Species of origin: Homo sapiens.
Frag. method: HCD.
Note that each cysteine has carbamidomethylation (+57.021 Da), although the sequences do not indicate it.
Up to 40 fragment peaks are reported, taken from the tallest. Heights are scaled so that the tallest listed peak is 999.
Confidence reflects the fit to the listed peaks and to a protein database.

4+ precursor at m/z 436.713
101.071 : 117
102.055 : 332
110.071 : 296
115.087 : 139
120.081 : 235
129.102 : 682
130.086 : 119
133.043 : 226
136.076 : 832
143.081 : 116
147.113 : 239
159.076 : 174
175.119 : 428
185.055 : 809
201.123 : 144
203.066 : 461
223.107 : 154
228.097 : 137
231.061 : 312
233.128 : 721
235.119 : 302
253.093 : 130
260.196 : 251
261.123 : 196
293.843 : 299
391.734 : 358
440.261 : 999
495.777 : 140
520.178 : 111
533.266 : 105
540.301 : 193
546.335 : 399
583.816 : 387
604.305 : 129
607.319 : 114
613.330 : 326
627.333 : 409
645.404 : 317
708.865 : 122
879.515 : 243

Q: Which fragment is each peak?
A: 175.119: y1, 546.335: y5, 645.404: y6, 391.734: y7(2+), 879.515: y8, 440.261: y8(2+), 293.843: y8(3+), 540.301: y10(2+), 583.816: y11(2+), 627.333: y12(2+), 708.865: y13(2+), 231.061: b2, 495.777: y9-H2O(2+), 203.066: a2, 159.076: SA internal, 233.128: PY-CO internal, 235.119: PH internal, 261.123: PY internal, 102.055: Imm-E, 110.071: Imm-H, 136.076: Imm-Y

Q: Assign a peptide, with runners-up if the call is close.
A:
  DDPYSSAEPHVSGVKR (99%)

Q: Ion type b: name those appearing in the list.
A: b2.